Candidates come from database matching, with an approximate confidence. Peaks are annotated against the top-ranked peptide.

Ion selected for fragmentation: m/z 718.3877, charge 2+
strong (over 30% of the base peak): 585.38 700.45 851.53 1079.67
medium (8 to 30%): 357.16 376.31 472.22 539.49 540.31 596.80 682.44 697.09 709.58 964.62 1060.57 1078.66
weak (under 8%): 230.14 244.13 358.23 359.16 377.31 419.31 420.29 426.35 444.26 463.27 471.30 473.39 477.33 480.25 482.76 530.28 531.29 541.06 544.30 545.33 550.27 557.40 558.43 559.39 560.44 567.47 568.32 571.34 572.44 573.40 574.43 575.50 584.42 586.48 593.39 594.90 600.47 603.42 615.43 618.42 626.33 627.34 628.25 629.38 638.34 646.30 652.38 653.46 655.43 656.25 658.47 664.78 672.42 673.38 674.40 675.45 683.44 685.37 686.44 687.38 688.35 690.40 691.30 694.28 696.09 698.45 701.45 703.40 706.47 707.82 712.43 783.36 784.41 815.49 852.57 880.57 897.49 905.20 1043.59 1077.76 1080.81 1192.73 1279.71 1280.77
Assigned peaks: 244.13 b2, 359.16 b3, 376.31 y1, 377.31 y1 M+1, 444.26 a4, 472.22 b4, 473.39 b4 M+1, 539.49 y2 or y7(2+), 568.32 b5-17, 585.38 b5, 586.48 b5 M+1, 596.80 y8(2+), 653.46 y3, 682.44 b6, 683.44 b6 M+1, 709.58 precursor-18(2+), 783.36 b7, 851.53 y5, 852.57 y5 M+1, 897.49 b8, 964.62 y6, 1043.59 b9-17, 1060.57 b9, 1077.76 y7, 1192.73 y8
Best match: NEDIIPTNYK(+229.16)
Conf.: secure, 99%
Formula: C61[13C]4H103N14[15N]O21; Monoisotopic mass: 1434.7557 Da; Precursor mass error: +3.5 ppm; Explained intensity: 43%; Bonds covered: 8 of 9; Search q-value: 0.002; Taxon: Mus musculus; Measured neutral mass: 1434.761 Da; Order taken from the database: N1-E2

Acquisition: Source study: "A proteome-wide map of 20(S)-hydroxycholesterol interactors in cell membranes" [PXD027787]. Biological source: Mus musculus. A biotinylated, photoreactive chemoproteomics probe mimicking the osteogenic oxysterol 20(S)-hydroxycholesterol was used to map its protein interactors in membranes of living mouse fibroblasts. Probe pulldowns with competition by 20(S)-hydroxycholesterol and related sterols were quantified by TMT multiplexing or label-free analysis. Experimental condition: strain: NIH3T3; material: cell lysate; extract: biotinylated 20(S)-hydroxycholesterol probe pulldown; method: TMT6plex labelling, real-time search. The protein sample was treated with trypsin for digestion. Which fragmentation method? CID. Fragment m/z values are accurate only to about 0.5.